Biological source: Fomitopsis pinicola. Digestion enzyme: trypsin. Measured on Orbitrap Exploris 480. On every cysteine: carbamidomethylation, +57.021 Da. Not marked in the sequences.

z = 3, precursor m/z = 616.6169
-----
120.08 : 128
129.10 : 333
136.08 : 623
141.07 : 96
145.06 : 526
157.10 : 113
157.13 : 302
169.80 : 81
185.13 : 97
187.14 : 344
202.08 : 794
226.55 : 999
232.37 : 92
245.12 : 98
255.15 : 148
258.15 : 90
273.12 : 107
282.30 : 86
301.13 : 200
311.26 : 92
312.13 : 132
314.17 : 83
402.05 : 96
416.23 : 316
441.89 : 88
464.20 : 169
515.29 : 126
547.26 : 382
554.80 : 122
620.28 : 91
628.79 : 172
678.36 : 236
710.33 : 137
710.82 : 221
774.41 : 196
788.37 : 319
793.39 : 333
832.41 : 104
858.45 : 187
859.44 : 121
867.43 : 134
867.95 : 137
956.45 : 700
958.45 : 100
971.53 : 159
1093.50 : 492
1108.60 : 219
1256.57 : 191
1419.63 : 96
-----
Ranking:
* SGGAGVYYHYDYVGSPR (prob. 0.99)
PTMs: none
Chemical formula: C84H114N22O26
Protein: Gylcosyl hydrolase 115 C-terminal domain-containing protein (FOMPIDRAFT_1061103, S8E281)
Location: 425-441
Precursor neutral mass: 1846.829 Da
Residues the ladder does not order: S1-G2, G5-V6, G14-R17
Matched peaks: 416.23 y4; 515.29 y5; 258.15 y5++; 678.36 y6; 793.39 y7; 956.45 y8; 1093.50 y9; 547.26 y9++; 1256.57 y10; 628.79 y10++; 1419.63 y11; 710.33 y11++; 788.37 y13++; 145.06 b2; 202.08 b3; 273.12 b4; 255.15 y2-NH3; 620.28 y10-NH3++; 312.13 b5-H2O; 245.12 a4; 129.10 internal GV-CO; 157.10 internal GV; 301.13 internal YH; 136.08 Y immonium